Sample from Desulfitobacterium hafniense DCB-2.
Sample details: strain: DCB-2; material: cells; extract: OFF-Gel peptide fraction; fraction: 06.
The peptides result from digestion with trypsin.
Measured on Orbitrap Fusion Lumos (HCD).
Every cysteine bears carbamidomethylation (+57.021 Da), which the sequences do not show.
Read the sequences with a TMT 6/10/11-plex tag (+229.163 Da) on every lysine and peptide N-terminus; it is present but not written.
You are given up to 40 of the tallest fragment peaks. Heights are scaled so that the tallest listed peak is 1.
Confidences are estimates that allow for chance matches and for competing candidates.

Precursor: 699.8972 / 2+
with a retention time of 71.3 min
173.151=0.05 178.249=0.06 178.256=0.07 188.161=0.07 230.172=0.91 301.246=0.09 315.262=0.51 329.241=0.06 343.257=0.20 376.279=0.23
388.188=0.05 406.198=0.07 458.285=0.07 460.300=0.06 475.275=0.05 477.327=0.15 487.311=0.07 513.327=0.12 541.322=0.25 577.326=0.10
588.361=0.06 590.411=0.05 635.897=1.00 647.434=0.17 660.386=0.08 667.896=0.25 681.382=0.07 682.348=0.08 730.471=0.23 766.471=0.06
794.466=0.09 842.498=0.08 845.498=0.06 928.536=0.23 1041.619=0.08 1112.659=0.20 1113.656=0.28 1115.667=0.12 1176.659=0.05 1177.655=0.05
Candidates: {"IM[Oxidation]DM[Oxidation]GLTK": "high"}
PTMs: oxidation on M2 and oxidation on M4
Elemental formula: C54[13C]8H109N11[15N]2O18S2
Calculated monoisotopic mass: 1397.7664 Da
Matched intensity: 50%
Bond coverage: 6 of 7
Precursor neutral mass: 1397.780 Da
Fragment matches: 376.279 = y1 | 477.327 = y2 | 590.411 = y3 | 647.434 = y4 | 794.466 = y5 | 343.257 = b1 | 460.300 = y2-NH3 | 730.471 = y5-CH4SO | 845.498 = y6-CH4SO | 541.322 = b3-CH4SO | 315.262 = a1 | 577.326 = a3 | 667.896 = parent-CH4SO++ | 230.172 = tag ion